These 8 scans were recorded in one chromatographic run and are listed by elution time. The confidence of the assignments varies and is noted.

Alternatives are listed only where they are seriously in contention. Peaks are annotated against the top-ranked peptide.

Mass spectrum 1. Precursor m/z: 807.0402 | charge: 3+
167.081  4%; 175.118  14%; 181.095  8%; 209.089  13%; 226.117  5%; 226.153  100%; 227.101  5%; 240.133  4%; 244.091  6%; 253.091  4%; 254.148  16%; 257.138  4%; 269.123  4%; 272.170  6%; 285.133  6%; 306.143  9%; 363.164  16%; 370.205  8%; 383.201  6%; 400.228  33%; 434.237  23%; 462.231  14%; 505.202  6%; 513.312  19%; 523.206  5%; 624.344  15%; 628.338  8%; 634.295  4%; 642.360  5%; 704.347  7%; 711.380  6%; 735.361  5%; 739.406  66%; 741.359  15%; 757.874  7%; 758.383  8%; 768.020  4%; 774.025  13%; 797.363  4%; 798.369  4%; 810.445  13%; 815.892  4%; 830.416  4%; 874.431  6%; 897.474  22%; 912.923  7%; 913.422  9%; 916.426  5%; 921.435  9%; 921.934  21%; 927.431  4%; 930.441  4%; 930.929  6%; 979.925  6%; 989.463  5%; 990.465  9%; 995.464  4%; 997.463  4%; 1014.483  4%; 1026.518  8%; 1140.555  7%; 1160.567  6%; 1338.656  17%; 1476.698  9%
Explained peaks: 175.118: y1, 181.095: a2, 209.089: b2, 226.117: int. PQ, 227.101: int. PE, 244.091: int. NE, 254.148: int. PGV, 269.123: int. PNG, 306.143: b3, 363.164: b4, 370.205: y6^2, 383.201: y3-NH3, 400.228: y3, 434.237: a5, 462.231: b5, 513.312: y4, 624.344: y5-H2O, 642.360: y5, 704.347: y13-H3PO4^2, 739.406: y6, 810.445: y7, 897.474: y8, 930.441: y18-H3PO4^2, 1026.518: y9, 1140.555: y10, 1338.656: y12
Ranked matches:
1) [Gln->pyro-Glu]-QPPGVPNGPSS[Phospho]PTNESAPELPQR	95%
2) [Gln->pyro-Glu]-QPPGVPNGPS[Phospho]SPTNESAPELPQR	5%

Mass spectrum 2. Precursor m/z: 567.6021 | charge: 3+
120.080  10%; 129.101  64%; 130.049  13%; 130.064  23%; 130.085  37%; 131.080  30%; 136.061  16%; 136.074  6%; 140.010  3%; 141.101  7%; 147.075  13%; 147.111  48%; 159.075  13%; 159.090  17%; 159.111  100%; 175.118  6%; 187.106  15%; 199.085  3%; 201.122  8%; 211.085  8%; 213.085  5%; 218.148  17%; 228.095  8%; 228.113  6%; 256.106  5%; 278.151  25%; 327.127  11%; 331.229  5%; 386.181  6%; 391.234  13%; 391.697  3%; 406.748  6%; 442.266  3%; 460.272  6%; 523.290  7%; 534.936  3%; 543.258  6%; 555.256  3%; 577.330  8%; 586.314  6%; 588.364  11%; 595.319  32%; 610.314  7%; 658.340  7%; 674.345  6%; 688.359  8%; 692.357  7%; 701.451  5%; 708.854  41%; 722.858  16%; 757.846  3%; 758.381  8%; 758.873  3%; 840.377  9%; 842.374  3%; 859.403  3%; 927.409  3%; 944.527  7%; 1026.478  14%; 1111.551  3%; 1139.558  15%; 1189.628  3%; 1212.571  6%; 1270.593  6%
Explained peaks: 129.101: y1-H2O, 130.085: y1-NH3, 131.080: a2, 147.111: y1, 159.075: b2, 159.090: immonium W, 201.122: y2-NH3, 218.148: y2, 228.095: b3-H3PO4, 331.229: y3, 406.748: y7-NH3^2, 442.266: y4-H2O, 460.272: y4, 523.290: y9^2, 534.936: p-H3PO4^3, 586.314: y11-H2O^2, 588.364: y5, 595.319: y11^2, 688.359: y12^2, 701.451: y6, 722.858: y13-H3PO4^2, 758.381: y14-H3PO4^2, 944.527: y8, 1189.628: y11
Ranked matches:
1) SAS[Phospho]WGSTDQLKEIAK	98%

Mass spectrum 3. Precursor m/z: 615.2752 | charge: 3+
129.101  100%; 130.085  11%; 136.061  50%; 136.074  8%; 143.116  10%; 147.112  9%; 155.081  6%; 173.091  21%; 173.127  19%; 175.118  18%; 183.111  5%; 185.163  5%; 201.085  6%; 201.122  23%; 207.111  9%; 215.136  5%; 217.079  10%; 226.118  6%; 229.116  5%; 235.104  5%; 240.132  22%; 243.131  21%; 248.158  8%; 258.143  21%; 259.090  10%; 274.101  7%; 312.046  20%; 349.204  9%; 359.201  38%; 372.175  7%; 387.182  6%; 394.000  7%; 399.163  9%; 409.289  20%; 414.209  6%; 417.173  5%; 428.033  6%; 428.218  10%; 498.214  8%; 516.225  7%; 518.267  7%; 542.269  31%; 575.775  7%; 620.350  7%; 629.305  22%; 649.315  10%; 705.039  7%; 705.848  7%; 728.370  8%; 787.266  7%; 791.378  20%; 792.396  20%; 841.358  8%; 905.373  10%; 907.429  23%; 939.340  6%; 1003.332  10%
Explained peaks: 175.118: y1, 240.132: b3-H2O, 258.143: b3, 359.201: y3, 372.175: int. LEE, 387.182: b4, 428.218: y4-H3PO4, 498.214: b5-H2O, 516.225: b5, 542.269: y5-H3PO4, 629.305: b6, 728.370: b7, 787.266: y6, 841.358: y14-H2O^2, 905.373: y8-H3PO4, 939.340: y8-CH4SO, 1003.332: y8
Ranked matches:
1) SGLEELVLSEM[Oxidation]NS[Phospho]PSR	98%
Another precursor seems to contribute: EAFSLFDKDGDGTITTK [z=3] - 147.112: y1, 201.085: b2, 248.158: y2, 349.204: y3, 620.350: y6, 792.396: y8, 907.429: y9

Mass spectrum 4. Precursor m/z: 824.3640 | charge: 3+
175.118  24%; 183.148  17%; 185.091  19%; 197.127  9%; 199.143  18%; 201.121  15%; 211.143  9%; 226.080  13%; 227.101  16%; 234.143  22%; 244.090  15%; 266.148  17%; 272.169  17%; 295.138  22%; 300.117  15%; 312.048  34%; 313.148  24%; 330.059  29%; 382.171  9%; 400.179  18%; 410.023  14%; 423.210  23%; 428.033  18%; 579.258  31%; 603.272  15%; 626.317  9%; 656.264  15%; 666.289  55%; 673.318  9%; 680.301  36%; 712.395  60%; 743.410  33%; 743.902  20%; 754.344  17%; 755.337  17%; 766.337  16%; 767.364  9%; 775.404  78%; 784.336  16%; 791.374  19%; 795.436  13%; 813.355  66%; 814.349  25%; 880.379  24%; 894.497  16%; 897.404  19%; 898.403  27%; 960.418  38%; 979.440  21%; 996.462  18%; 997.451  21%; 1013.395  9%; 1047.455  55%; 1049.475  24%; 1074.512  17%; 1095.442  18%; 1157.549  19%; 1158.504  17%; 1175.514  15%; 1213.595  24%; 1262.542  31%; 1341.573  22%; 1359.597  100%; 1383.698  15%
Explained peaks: 234.143: y2, 295.138: int. PSQ-H2O, 313.148: int. PSQ, 382.171: int. SFF, 400.179: int. PSQS, 579.258: y5, 603.272: int. PYENV, 666.289: y6, 680.301: y12^2, 813.355: y7, 960.418: y8, 1013.395: b8, 1047.455: y9, 1095.442: b9-NH3, 1175.514: y10, 1262.542: y11, 1359.597: y12
Ranked matches:
1) QITS[Phospho]PYENVPSQSFFSSEESK	60%
2) QITSPY[Phospho]ENVPSQSFFSSEESK	30%
3) QIT[Phospho]SPYENVPSQSFFSSEESK	5%

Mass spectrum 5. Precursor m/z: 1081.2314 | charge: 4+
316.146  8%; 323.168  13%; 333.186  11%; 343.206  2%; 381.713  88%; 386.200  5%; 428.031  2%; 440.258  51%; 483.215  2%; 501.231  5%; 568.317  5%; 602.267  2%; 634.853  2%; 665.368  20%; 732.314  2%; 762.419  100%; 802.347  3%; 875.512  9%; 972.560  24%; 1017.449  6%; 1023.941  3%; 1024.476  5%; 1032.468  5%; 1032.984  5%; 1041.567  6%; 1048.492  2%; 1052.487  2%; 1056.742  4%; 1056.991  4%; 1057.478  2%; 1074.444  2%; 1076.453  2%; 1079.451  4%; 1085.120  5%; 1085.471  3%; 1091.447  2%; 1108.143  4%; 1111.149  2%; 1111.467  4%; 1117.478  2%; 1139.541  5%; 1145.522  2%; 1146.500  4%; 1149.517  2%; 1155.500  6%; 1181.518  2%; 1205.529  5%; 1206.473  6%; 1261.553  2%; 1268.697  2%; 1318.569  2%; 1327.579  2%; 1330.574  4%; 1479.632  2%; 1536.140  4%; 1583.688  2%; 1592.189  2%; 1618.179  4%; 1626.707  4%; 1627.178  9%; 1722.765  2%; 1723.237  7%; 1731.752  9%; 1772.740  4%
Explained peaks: 323.168: int. PPQ, 333.186: y6^2, 343.206: y3, 381.713: y7^2, 386.200: b3, 440.258: y4, 483.215: b4-H2O, 501.231: b4, 568.317: y5, 602.267: b5, 634.853: y13-H3PO4^2, 665.368: y6, 762.419: y7, 802.347: b7, 875.512: y8, 972.560: y9, 1041.567: y10-H3PO4, 1056.742: p-H3PO4^4, 1056.991: p-H3PO4^4 isotope, 1091.447: b10, 1117.478: b30^3, 1139.541: y10, 1146.500: b20-H2O^2, 1155.500: b20^2, 1205.529: y22-H2O^2, 1206.473: b11, 1268.697: y13-H3PO4, 1318.569: b23-NH3^2, 1583.688: b29-NH3^2, 1592.189: b29^2, 1626.707: b30-H3PO4^2, 1731.752: b32-H3PO4^2
Ranked matches:
1) EKQDTAESSDDFGSQLRHDYVEDSSEGGLS[Phospho]PLPPQPPAR	90%

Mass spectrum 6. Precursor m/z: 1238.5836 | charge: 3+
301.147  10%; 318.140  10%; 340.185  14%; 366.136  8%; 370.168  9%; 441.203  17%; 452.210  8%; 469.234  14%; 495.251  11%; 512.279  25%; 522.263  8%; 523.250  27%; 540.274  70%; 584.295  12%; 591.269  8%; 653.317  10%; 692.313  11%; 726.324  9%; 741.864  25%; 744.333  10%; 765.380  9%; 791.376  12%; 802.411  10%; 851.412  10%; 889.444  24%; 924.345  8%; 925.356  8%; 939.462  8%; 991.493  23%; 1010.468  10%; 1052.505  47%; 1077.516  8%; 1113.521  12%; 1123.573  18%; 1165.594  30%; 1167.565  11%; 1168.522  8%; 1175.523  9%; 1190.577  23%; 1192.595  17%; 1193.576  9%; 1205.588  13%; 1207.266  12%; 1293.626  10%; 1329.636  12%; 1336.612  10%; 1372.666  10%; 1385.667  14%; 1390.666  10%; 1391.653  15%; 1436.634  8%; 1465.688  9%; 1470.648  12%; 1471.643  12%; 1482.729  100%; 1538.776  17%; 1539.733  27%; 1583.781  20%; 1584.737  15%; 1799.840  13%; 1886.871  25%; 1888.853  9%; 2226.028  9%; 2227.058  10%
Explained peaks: 318.140: int. PGY, 340.185: int. PEI, 370.168: int. PSAN, 441.203: b5, 469.234: int. PSANV, 512.279: a6, 522.263: b6-H2O, 523.250: b6-NH3, 540.274: b6, 584.295: int. PQSSAI, 741.864: y13^2, 765.380: b8, 802.411: y7, 889.444: y8, 939.462: b10, 991.493: y18-H2O^2, 1010.468: b11, 1052.505: y9, 1113.521: y20^2, 1123.573: b12, 1165.594: y10, 1192.595: b13-H3PO4, 1385.667: y12, 1390.666: b15-H3PO4, 1465.688: y13-NH3, 1470.648: b15-H2O, 1471.643: b15-NH3, 1482.729: y13, 1583.781: y14, 1799.840: y16, 1886.871: y17, 2226.028: y20
Ranked matches:
1) APSANVPQSSAIS[Phospho]PTPEISSETPGYIYSSNFHAVK	65%
2) APSANVPQSSAISPT[Phospho]PEISSETPGYIYSSNFHAVK	20%
3) anything else	15%

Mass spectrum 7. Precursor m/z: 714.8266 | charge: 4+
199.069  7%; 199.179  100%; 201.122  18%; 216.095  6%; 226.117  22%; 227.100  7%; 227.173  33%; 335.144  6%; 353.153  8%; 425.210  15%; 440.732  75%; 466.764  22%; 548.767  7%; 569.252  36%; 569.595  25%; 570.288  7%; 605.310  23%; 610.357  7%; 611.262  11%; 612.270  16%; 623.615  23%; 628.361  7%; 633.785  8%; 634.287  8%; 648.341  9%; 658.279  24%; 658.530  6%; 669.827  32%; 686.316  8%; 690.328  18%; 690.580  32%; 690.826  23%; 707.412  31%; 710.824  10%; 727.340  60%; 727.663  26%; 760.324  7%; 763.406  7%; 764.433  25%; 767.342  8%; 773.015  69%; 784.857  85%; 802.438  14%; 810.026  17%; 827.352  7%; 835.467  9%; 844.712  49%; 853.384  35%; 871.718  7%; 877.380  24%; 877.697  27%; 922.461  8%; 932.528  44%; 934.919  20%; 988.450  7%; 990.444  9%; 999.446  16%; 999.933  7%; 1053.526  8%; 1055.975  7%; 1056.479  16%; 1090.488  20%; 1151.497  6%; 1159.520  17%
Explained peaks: 199.179: a2, 201.122: int. LS, 216.095: int. SQ, 227.173: b2, 335.144: int. SQH-H2O, 353.153: int. SQH, 425.210: y3, 440.732: y7^2, 548.767: y9^2, 569.252: y14^3, 605.310: y10^2, 611.262: y5, 623.615: y15^3, 648.341: b6-H3PO4, 658.279: y21^4, 658.530: y21^4 isotope, 669.827: y11^2, 690.328: p-H3PO4^4, 690.580: p-H3PO4^4 isotope, 690.826: p-H3PO4^4 2nd isotope, 710.824: b12-H3PO4^2, 727.340: y12^2, 784.857: y13^2, 853.384: y14^2, 877.380: y21^3, 934.919: y15^2, 988.450: b8, 990.444: y16-H2O^2, 999.446: y16^2, 1053.526: b9-H3PO4, 1055.975: y17^2, 1056.479: y17^2 isotope, 1090.488: y18-H3PO4^2, 1151.497: b9
Ranked matches:
1) LLSQHS[Phospho]IEYHDDELSELRGESYR	85%
2) LLS[Phospho]QHSIEYHDDELSELRGESYR	15%

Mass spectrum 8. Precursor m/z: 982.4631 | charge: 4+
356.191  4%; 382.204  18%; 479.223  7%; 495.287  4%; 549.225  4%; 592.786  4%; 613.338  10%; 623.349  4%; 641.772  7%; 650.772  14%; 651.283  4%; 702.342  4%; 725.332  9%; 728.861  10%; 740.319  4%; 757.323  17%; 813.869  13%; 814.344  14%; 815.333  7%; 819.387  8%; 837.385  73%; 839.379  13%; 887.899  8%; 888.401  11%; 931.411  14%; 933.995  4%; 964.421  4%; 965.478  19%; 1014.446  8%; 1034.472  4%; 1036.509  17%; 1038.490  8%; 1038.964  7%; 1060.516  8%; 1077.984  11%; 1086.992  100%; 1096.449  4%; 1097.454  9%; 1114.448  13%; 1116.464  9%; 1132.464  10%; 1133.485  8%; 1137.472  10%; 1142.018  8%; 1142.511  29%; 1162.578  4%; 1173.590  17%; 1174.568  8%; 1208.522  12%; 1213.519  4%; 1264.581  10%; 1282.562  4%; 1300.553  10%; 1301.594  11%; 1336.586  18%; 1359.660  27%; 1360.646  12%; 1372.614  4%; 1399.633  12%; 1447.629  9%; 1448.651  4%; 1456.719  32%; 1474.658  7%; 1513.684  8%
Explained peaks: 356.191: int. NIQ, 382.204: int. PAVN, 479.223: y5, 495.287: int. PAVNI, 623.349: int. PAVNIQ, 641.772: b13-H2O^2, 650.772: b13^2, 740.319: y8, 757.323: b15^2, 813.869: b16^2, 819.387: y9-H2O, 837.385: y9, 887.899: y17^2, 888.401: y17^2 isotope, 931.411: y18^2, 964.421: b27^3, 965.478: y10, 1034.472: b11-H3PO4, 1036.509: y11, 1038.490: y20^2, 1077.984: y21-H2O^2, 1086.992: y21^2, 1114.448: b11-H2O, 1132.464: b11, 1142.018: y22-H2O^2, 1142.511: y22-NH3^2, 1173.590: y12, 1264.581: y24^2, 1282.562: b13-H2O, 1300.553: b13, 1359.660: y13, 1399.633: b14, 1474.658: y14, 1513.684: b15
Ranked matches:
1) SPS[Phospho]PTVHASSTPAVNIQPDVSGGWDWHAKPGGFGMGSK	40%
2) SPSPTVHAS[Phospho]STPAVNIQPDVSGGWDWHAKPGGFGMGSK	20%
3) S[Phospho]PSPTVHASSTPAVNIQPDVSGGWDWHAKPGGFGMGSK	15%
4) SPSPT[Phospho]VHASSTPAVNIQPDVSGGWDWHAKPGGFGMGSK	5%
5) anything else	20%

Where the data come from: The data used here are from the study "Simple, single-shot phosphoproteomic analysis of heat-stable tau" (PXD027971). Species in the dataset: Macaca mulatta and Rattus norvegicus. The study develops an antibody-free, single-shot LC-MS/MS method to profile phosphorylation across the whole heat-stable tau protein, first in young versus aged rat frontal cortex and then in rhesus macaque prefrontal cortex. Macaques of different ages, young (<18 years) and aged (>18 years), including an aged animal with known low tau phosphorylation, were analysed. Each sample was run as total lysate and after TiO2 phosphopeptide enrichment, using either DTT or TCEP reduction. Experimental condition: material: dorsolateral prefrontal cortex; time: 25.3 years of age; age group: aged; extract: heat-stable fraction, TiO2 phosphopeptide enrichment. The digesting enzyme was trypsin. Measured on Q Exactive.